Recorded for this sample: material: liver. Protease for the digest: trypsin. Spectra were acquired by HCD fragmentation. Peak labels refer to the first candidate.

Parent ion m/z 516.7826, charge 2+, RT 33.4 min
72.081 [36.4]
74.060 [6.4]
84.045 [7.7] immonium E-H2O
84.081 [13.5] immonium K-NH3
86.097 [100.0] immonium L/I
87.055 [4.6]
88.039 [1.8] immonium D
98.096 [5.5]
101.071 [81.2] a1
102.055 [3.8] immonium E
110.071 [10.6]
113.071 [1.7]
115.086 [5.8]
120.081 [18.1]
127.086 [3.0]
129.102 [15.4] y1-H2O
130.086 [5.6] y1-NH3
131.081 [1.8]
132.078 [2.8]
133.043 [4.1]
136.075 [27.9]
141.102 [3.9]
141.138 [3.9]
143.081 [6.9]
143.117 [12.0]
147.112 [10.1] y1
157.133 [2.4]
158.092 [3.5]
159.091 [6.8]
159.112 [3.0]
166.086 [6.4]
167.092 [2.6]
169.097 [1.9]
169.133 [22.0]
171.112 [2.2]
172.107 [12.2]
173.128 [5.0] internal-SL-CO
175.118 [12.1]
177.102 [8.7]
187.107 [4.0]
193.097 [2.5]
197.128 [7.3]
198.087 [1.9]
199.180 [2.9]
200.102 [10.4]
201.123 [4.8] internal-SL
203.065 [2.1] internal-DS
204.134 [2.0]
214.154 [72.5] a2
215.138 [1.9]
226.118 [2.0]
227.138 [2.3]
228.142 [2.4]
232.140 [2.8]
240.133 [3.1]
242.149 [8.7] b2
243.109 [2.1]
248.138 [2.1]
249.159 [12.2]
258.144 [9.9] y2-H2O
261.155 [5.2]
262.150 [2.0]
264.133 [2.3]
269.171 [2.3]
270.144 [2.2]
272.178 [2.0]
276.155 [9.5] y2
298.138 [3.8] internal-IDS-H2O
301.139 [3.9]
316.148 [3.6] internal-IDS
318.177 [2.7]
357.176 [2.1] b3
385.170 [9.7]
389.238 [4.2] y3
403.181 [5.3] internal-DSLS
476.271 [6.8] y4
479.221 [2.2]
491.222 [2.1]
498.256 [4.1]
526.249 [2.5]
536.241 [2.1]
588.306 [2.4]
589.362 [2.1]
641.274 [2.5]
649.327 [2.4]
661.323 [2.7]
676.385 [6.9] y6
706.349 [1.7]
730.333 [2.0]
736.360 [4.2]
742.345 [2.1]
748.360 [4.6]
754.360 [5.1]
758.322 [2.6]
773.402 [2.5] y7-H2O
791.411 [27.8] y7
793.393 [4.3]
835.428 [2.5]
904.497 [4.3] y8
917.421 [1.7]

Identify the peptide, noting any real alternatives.
(cam)-AIDSLSIEK
Reliability: high

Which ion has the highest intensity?
m/z 86.097 represents immonium L/I, namely the immonium ion of leucine or isoleucine.

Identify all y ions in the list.
y1, y2, y3, y4, y6, y7 and y8.